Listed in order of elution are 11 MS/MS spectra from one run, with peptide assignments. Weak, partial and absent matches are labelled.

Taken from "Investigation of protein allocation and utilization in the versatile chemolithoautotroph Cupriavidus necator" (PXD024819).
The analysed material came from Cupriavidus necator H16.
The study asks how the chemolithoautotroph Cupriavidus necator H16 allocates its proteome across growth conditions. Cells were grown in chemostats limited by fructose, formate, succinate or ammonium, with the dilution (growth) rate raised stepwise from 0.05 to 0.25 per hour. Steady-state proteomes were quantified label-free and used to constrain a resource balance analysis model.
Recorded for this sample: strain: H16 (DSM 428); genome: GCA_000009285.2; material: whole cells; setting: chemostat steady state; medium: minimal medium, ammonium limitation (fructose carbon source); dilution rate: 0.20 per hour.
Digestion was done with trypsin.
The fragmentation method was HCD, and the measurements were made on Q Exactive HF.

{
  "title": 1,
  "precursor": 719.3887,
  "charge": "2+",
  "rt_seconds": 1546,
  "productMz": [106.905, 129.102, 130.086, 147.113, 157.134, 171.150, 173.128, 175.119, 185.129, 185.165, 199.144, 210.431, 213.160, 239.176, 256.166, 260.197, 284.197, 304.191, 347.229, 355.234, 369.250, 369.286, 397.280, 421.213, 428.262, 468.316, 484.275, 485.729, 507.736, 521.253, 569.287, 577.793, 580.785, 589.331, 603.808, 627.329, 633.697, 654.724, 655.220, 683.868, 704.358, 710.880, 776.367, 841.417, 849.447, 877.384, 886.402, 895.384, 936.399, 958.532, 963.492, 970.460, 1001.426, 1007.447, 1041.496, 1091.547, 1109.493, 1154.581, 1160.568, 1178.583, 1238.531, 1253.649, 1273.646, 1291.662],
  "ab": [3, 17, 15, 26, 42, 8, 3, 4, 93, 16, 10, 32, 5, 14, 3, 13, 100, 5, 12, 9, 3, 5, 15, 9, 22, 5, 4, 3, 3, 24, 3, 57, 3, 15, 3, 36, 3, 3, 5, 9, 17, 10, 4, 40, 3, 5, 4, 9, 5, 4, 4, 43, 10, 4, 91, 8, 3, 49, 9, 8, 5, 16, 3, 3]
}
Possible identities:
1. ALVIAEHDNQSIK 99%
Mass error: +0.4 ppm; Intensity explained: 81%
What each peak is: y1-H2O (129.102), y1-NH3 (130.086), y1 (147.113), a2 (157.134), b2 (185.129), int(LV-CO) (185.165), int(LV) (213.160), y2 (260.197), b3 (284.197), y3 (347.229), a4 (369.286), b4 (397.280), y7²⁺ (421.213), b5 (468.316), y8²⁺ (485.729), y9²⁺ (521.253), y10²⁺ (577.793), b11-H2O²⁺ (580.785), y5 (589.331), y11²⁺ (627.329), y12²⁺ (683.868), y6 (704.358), prec-NH3²⁺ (710.880), y7 (841.417), b8 (849.447), b9 (963.492), y8 (970.460), y9 (1041.496), b10 (1091.547), y10 (1154.581), b11-H2O (1160.568), b11 (1178.583), y11 (1253.649), b12-H2O (1273.646), b12 (1291.662)

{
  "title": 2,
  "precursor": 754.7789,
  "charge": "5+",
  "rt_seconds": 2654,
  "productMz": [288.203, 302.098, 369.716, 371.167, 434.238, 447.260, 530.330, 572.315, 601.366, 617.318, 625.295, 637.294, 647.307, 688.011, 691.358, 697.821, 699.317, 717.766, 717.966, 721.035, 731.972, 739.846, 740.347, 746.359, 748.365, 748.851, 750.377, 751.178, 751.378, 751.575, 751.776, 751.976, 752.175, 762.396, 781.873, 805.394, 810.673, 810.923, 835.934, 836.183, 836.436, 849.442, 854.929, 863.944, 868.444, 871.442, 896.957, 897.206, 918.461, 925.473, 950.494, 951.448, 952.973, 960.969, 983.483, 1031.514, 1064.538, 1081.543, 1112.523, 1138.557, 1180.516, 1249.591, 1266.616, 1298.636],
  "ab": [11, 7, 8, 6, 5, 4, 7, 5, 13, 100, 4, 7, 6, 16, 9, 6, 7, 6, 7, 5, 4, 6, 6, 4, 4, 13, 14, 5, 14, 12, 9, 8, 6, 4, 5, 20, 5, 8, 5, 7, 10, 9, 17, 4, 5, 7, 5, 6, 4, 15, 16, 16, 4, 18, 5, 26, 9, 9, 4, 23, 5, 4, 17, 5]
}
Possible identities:
1. N[Deamidated]ADQTTEHLRETVIVPDPADRATIEEEHALELR 85%
Mass error: +0.7 ppm; Intensity explained: 58%
What each peak is: y2 (288.203), b3 (302.098), y6²⁺ (369.716), y7²⁺ (434.238), y4 (530.330), y5 (601.366), y16³⁺ (617.318), y18³⁺ (688.011), b12²⁺ (699.317), y19³⁺ (721.035), b13-H2O²⁺ (739.846), b13-H2O²⁺+i (740.347), b13²⁺ (748.851), prec-H2O⁵⁺ (751.178), prec-NH3⁵⁺ (751.378), prec-NH3⁵⁺+i (751.575), prec-NH3⁵⁺+2i (751.776), prec-NH3⁵⁺+3i (751.976), b14²⁺ (805.394), b15²⁺ (854.929), y23³⁺ (868.444), y16²⁺ (925.473), b17²⁺ (960.969), y18²⁺ (1031.514), b23²⁺ (1266.616)

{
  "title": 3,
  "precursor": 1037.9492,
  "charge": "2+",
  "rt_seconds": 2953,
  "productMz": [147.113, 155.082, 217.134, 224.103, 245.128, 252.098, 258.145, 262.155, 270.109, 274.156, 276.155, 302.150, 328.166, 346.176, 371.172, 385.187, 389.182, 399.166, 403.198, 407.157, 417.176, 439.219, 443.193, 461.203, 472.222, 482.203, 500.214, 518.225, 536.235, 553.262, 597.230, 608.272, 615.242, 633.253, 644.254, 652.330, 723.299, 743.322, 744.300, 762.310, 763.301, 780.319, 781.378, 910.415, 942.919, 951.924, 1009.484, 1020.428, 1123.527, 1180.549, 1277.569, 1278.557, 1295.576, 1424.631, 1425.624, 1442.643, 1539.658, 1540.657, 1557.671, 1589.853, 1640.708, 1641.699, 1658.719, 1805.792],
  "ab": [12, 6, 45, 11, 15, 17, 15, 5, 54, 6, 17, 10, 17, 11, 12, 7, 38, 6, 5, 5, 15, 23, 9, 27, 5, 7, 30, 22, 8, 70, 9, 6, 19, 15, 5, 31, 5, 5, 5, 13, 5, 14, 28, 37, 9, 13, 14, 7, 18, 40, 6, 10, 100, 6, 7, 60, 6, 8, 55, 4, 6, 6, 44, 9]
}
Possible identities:
1. DGPFTDFN[Deamidated]GNVEEVNYEK 99%
Mass error: +1.7 ppm; Intensity explained: 91%
What each peak is: y1 (147.113), int(GP) (155.082), int(PF-CO) (217.134), int(PF) (245.128), b3-H2O (252.098), y2-H2O (258.145), b3 (270.109), y2 (276.155), int(GPF) (302.150), int(PFT-H2O) (328.166), int(PFT) (346.176), a4 (389.182), b4-H2O (399.166), int(GPFT) (403.198), int(NYE) (407.157), b4 (417.176), y3 (439.219), int(PFTD) (461.203), b5-H2O (500.214), b5 (518.225), y4-NH3 (536.235), y4 (553.262), int(PFTDF) (608.272), b6-H2O (615.242), b6 (633.253), y5 (652.330), int(PFTDFN[Deamidated]) (723.299), b7-H2O (762.310), b7 (780.319), y6 (781.378), y7 (910.415), y16-H2O²⁺ (942.919), y16²⁺ (951.924), y8 (1009.484), y9 (1123.527), y10 (1180.549), y11-H2O (1277.569), y11-NH3 (1278.557), y11 (1295.576), y12-H2O (1424.631), y12-NH3 (1425.624), y12 (1442.643), y13-H2O (1539.658), y13-NH3 (1540.657), y13 (1557.671), y14-H2O (1640.708), y14-NH3 (1641.699), y14 (1658.719), y15 (1805.792)

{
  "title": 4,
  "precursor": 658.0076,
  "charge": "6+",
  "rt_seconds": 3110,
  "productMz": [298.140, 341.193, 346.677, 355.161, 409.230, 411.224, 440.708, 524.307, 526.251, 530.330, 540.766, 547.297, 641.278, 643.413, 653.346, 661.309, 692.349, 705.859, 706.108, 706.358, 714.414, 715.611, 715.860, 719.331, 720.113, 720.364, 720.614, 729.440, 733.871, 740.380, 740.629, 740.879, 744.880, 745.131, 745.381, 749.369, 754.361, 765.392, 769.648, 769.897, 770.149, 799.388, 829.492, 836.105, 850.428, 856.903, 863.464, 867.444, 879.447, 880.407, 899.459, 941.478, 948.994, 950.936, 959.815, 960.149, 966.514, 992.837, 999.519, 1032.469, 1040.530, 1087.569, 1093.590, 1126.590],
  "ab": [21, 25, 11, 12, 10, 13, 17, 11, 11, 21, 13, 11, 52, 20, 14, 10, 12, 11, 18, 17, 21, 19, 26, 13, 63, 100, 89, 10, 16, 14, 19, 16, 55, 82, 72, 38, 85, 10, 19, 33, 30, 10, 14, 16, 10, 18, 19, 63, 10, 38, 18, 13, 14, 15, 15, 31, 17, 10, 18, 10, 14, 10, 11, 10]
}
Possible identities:
1. LDDPEALLVVGGEEHTDAELLPRPPVVTVMGHVDHGK selected as M+1 90%
Intensity explained: 31%
What each peak is: int(PEA) (298.140), y3 (341.193), y6²⁺ (346.677), int(PEAL) (411.224), y8²⁺ (440.708), int(PEALL) (524.307), y10²⁺ (540.766), b6 (641.278), y6 (692.349), y7 (749.369), b7 (754.361), y16²⁺ (863.464), b8 (867.444), y8 (880.407), y27³⁺ (959.815), y27³⁺+i (960.149), b9 (966.514), y28³⁺ (992.837)

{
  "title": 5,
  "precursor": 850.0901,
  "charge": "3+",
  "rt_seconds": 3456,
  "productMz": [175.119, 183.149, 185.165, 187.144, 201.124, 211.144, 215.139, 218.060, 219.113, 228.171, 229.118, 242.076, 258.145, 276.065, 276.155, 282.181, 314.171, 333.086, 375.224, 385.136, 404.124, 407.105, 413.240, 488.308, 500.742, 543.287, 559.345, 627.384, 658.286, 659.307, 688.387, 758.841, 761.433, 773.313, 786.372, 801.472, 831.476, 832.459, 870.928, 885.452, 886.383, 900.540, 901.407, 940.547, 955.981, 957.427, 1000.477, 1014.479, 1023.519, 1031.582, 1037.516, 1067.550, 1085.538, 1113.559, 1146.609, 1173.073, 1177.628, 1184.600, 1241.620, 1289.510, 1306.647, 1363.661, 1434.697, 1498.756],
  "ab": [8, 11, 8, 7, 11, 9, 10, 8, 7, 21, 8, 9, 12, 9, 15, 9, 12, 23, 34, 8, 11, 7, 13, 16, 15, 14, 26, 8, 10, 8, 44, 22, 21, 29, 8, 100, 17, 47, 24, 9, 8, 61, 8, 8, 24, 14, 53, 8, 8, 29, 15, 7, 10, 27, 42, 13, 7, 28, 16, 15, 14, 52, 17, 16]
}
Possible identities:
1. VKPC[Carbamidomethyl]GTLEDLAGC[Carbamidomethyl]DMVLEAIVEK selected as M+1 99%
Intensity explained: 67%
What each peak is: int(TL-CO) (187.144), int(DL-CO) (201.124), b2-NH3 (211.144), int(TL) (215.139), int(C[Carbamidomethyl]G) (218.060), b2 (228.171), int(DL) (229.118), y2-H2O (258.145), int(C[Carbamidomethyl]D) (276.065), y2 (276.155), int(LEA) (314.171), int(GC[Carbamidomethyl]D) (333.086), y3 (375.224), int(AGC[Carbamidomethyl]D) (404.124), int(C[Carbamidomethyl]DM) (407.105), int(VLEA) (413.240), y4 (488.308), b9²⁺ (500.742), y5 (559.345), int(PC[Carbamidomethyl]GTLE) (658.286), y6 (688.387), b14²⁺ (758.841), y7 (801.472), b8 (885.452), y8 (900.540), b9 (1000.477), y9 (1031.582), b10 (1113.559), y10 (1146.609), b11 (1184.600), b12 (1241.620), y11 (1306.647), y12 (1363.661), y13 (1434.697)

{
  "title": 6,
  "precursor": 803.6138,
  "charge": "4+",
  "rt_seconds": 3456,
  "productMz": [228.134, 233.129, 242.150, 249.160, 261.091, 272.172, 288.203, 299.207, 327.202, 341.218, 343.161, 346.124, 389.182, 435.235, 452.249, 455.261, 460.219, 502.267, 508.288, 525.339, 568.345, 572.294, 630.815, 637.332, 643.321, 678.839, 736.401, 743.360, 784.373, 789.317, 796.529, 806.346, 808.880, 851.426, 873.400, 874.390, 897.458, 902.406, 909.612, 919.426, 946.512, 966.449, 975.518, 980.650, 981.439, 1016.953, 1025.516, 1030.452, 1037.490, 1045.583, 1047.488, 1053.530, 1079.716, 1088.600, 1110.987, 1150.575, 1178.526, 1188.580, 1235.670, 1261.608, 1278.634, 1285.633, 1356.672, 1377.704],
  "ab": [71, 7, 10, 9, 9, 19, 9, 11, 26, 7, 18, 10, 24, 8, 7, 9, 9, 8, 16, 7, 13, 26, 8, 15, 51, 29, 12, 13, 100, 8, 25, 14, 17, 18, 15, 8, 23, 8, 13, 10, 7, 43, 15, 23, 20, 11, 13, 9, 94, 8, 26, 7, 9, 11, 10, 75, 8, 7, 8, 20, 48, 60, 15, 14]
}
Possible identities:
1. VNEWGGYLAGMASEEMEAPYQIPDHYPR selected as M+1 99%
Intensity explained: 47%
What each peak is: int(QI) (242.150), int(EM) (261.091), y2 (272.172), b3 (343.161), int(SEE) (346.124), int(PYQ) (389.182), y3 (435.235), int(APYQ) (460.219), int(PYQI) (502.267), y4 (572.294), y10²⁺ (643.321), y11²⁺ (678.839), y12²⁺ (743.360), y6 (784.373), b7-NH3 (789.317), b7 (806.346), y13²⁺ (808.880), y14²⁺ (873.400), y7 (897.458), b8-NH3 (902.406), b8 (919.426), y16²⁺ (981.439), y17²⁺ (1016.953), y8 (1025.516), b10 (1047.488), y19²⁺ (1110.987), b11 (1178.526), y9 (1188.580), y10 (1285.633), y11 (1356.672)

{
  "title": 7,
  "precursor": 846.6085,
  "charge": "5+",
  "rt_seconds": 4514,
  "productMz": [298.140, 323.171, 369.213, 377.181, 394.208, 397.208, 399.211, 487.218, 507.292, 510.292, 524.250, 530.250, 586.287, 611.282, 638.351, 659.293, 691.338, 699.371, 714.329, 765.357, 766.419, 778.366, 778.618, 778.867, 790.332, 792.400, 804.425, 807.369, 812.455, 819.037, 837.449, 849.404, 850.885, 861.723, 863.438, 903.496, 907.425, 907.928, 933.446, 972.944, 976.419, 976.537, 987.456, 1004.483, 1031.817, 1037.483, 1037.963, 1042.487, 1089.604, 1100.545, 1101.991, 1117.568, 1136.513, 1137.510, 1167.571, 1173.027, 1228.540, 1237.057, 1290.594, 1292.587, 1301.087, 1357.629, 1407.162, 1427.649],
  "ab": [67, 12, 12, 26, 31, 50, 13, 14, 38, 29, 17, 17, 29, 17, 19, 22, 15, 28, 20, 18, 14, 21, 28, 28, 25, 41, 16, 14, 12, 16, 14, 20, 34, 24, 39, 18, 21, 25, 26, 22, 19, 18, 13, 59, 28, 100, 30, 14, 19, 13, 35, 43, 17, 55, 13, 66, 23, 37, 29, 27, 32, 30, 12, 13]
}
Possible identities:
1. VYNFSPGPAALPAEVLQQAAEEMLSWHGTGVSVMEMSHR selected as M+2 99%
Intensity explained: 60%
What each peak is: int(PAE) (298.140), int(PGPA) (323.171), b3 (377.181), int(PGPAA) (394.208), int(PAEV) (397.208), y3 (399.211), int(PGPAAL) (507.292), int(PAEVL) (510.292), b4 (524.250), y4 (530.250), b5 (611.282), int(PAEVLQ) (638.351), y5 (659.293), y13²⁺ (714.329), b7 (765.357), y6 (790.332), y14²⁺ (807.369), y15²⁺ (850.885), y16²⁺ (907.425), y16²⁺+i (907.928), b9 (933.446), y17²⁺ (972.944), b10-NH3 (987.456), b10 (1004.483), b11-NH3 (1100.545), y19²⁺ (1101.991), b11 (1117.568), y20²⁺ (1137.510), y21²⁺ (1173.027), y22-NH3²⁺ (1228.540), y22²⁺ (1237.057), y12 (1290.594), y23²⁺ (1301.087), y24²⁺ (1357.629), y25²⁺ (1407.162), y13 (1427.649)

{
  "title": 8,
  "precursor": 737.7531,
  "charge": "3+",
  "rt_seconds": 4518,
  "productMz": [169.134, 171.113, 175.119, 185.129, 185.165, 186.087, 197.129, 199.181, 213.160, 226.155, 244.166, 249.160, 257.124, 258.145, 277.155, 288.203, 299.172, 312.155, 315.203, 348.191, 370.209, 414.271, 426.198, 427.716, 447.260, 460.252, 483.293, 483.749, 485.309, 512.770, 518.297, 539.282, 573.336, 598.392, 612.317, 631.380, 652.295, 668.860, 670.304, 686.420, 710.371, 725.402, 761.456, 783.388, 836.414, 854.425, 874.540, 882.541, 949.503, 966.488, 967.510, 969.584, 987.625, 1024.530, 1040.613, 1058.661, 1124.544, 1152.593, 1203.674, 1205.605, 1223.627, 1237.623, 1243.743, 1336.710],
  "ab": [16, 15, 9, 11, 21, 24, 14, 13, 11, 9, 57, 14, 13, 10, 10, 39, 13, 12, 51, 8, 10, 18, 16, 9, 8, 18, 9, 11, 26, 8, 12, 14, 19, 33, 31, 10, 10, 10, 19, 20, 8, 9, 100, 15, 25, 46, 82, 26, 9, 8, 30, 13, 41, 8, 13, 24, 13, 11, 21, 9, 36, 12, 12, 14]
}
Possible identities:
1. LGSPEGELALGQALIYLAVAPK selected as M+1 99%
Intensity explained: 64%
What each peak is: b2 (171.113), int(LA) (185.129), int(GQ) (186.087), y2-H2O (226.155), y2 (244.166), int(IY-CO) (249.160), int(GQA) (257.124), b3 (258.145), int(IY) (277.155), int(LGQ) (299.172), y3 (315.203), int(YLA) (348.191), int(ALGQ) (370.209), y4 (414.271), int(YLAV) (447.260), y5 (485.309), y6 (598.392), b7-H2O (652.295), b7 (670.304), y7 (761.456), b8 (783.388), b9-H2O (836.414), b9 (854.425), y8 (874.540), b10-H2O (949.503), b10 (967.510), y9 (987.625), b11 (1024.530), y10 (1058.661), b12 (1152.593), b13 (1223.627), y12 (1243.743), b14 (1336.710)

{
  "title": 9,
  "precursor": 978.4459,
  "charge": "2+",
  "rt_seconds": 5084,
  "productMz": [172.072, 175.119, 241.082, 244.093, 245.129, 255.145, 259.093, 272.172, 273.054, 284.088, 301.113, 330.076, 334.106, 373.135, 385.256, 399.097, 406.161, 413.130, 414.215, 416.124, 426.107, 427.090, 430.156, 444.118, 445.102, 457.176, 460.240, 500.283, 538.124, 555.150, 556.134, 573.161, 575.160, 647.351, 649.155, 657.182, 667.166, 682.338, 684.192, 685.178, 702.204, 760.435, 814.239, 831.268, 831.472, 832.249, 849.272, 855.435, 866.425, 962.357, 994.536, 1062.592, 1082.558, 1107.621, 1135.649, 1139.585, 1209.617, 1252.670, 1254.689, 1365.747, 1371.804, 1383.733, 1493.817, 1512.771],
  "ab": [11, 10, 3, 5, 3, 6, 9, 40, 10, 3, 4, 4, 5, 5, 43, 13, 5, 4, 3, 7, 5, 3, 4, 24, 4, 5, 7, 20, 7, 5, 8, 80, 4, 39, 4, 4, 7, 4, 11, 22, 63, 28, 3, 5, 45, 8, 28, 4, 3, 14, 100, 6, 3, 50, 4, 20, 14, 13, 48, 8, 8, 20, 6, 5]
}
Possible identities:
1. C[Pyro-carbamidomethyl]EGNEEFIYALFDLPR 75%
What each peak is: int(GN) (172.072), y1 (175.119), int(EE-H2O) (241.082), int(NE) (244.093), y2-NH3 (255.145), int(EE) (259.093), y2 (272.172), b2 (273.054), int(EGN) (301.113), b3 (330.076), int(NEE) (373.135), y3 (385.256), int(EEF) (406.161), a4 (416.124), b4-H2O (426.107), b4-NH3 (427.090), int(EGNE) (430.156), b4 (444.118), y4 (500.283), b5-H2O (555.150), b5-NH3 (556.134), b5 (573.161), y5 (647.351), b6-H2O (684.192), b6-NH3 (685.178), b6 (702.204), y6 (760.435), b7-H2O (831.268), y7 (831.472), b7-NH3 (832.249), b7 (849.272), b8 (962.357), y8 (994.536), y9 (1107.621), y10 (1254.689), y11 (1383.733), y12 (1512.771)

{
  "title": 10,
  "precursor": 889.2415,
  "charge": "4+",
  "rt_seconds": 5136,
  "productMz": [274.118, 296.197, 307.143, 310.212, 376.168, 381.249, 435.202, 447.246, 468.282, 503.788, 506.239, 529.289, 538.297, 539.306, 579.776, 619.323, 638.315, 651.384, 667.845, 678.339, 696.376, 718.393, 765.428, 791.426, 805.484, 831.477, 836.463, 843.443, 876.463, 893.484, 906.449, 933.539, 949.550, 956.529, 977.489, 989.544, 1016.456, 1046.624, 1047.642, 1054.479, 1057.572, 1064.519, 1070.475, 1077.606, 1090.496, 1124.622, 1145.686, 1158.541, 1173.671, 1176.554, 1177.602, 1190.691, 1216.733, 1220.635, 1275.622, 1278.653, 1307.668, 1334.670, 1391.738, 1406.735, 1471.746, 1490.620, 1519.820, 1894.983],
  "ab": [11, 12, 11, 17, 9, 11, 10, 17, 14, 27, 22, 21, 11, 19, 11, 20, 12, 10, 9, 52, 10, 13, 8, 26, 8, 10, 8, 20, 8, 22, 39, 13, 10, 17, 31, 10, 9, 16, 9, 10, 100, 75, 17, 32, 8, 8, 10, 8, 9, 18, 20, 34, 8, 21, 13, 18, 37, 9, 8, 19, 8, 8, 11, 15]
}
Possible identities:
1. QLPQALQNLALPVIASPMFIVSYPELVLAQC[Carbamidomethyl]K selected as M+2 98%
Intensity explained: 44%
What each peak is: y2 (307.143), int(LPV) (310.212), int(PMF) (376.168), int(ALPV) (381.249), y3 (435.202), int(PVIAS) (468.282), y4 (506.239), y9²⁺ (529.289), b5 (538.297), y5 (619.323), b6 (651.384), y6 (718.393), y7 (831.477), b8-NH3 (876.463), b8 (893.484), b9-NH3 (989.544), y9 (1057.572), b10 (1077.606), b11-NH3 (1173.671), b11 (1190.691), y10 (1220.635), y11 (1307.668), y12 (1406.735), y13 (1519.820), y16 (1894.983)

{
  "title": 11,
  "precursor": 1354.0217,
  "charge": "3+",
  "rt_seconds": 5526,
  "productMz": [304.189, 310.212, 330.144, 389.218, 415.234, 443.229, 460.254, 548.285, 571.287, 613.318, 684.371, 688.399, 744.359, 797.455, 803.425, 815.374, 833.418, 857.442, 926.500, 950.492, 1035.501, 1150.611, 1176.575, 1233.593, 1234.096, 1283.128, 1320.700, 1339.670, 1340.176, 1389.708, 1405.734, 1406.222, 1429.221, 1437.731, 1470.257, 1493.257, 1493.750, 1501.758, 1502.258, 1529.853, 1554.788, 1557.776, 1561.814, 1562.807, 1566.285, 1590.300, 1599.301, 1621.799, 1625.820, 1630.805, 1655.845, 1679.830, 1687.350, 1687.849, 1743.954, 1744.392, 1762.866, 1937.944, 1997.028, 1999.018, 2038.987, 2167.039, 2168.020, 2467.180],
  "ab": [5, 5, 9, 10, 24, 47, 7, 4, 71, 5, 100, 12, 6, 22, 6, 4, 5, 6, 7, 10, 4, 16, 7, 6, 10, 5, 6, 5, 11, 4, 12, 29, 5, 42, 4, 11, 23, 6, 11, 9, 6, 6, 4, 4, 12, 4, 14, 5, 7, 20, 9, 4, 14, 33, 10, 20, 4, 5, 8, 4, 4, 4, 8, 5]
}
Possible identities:
1. Q[Deamidated]AFLQLLEEQ[Deamidated]PVLVDAIETSSHASMAVSIFDVTEALR 20%
2. QAFLQ[Deamidated]LLEEQ[Deamidated]PVLVDAIETSSHASMAVSIFDVTEALR 15%
3. Q[Deamidated]AFLQLLEEQPVLVDAIETSSHASMAVSIFDVTEALR selected as M+1 10%
4. QAFLQ[Deamidated]LLEEQPVLVDAIETSSHASMAVSIFDVTEALR selected as M+1 5%
What each peak is under the best match: int(PVL) (310.212), b3-H2O (330.144), int(FLQ) (389.218), b4-H2O (443.229), int(AFLQ) (460.254), b5-H2O (571.287), b6-H2O (684.371), y6 (688.399), b7-H2O (797.455), y7 (803.425), b8-H2O (926.500), y8 (950.492), y10 (1150.611), y12 (1320.700), y31²⁺ (1679.830)